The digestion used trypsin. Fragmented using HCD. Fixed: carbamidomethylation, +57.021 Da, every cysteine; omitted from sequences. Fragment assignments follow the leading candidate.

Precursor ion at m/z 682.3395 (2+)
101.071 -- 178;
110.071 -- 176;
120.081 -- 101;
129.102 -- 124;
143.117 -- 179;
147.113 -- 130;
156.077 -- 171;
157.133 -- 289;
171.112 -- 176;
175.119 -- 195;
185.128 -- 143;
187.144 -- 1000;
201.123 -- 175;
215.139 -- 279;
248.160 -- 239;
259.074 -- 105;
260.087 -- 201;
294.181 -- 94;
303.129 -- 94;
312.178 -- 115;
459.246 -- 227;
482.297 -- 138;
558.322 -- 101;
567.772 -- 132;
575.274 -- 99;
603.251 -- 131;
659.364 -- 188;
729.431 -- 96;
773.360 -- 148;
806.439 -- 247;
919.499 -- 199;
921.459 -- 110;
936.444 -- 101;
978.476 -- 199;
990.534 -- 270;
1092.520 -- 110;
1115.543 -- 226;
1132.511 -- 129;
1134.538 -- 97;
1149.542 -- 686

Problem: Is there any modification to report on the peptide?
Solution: No, nothing to report.

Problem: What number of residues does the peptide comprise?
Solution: The peptide has 12 residues.

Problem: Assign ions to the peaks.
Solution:
ion	m/z
H immonium	110.071
F immonium	120.081
LG-CO internal	143.117
LG internal	171.112
y1	175.119
a2	187.144
TV internal	201.123
b2	215.139
y2	312.178
y3	459.246
y10++	575.274
y5	659.364
y6	806.439
y7	921.459
y8	978.476
y9	1092.520
y10-NH3	1132.511
y10	1149.542

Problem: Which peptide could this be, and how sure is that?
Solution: TLGNGDFTVFHR
Match confidence: 0.99

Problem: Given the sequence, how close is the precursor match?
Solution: Computed m/z 682.3413, giving -2.6 ppm error.